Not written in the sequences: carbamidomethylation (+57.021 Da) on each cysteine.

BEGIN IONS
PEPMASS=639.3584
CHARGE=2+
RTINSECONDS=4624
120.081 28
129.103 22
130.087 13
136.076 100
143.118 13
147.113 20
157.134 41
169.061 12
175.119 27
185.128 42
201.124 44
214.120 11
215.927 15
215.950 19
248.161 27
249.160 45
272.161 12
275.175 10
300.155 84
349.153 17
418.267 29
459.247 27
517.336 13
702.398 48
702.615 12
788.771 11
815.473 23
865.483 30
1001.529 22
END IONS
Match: IADIYANVGITK, probability 99%
Theoretical neutral mass: 1276.7027 Da
Matched intensity: 56%
Bonds covered: 7 of 11
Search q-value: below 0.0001
Source protein: Phosphopentomutase (deoB, B4EWA2)
Residues: 261-272
Organism: Proteus mirabilis
Order taken from the database: I1-A2, Y5-N7, G9-I10
Peak annotations: 129.103 -> y1-H2O, 130.087 -> y1-NH3, 136.076 -> Imm-Y, 147.113 -> y1, 157.134 -> a2, 185.128 -> b2, 214.120 -> internal NV, 248.161 -> y2, 272.161 -> a3, 300.155 -> b3, 349.153 -> internal YAN, 418.267 -> y4, 517.336 -> y5, 865.483 -> y8

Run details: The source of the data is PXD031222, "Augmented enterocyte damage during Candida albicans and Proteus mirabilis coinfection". The study covers Candida albicans and Proteus mirabilis HI4320. Recorded for this sample: strain: HI4320; medium: KBM cell culture medium; treatment: none (unconditioned medium); time: 5 h. The protease here was trypsin. Spectra from Q Exactive HF.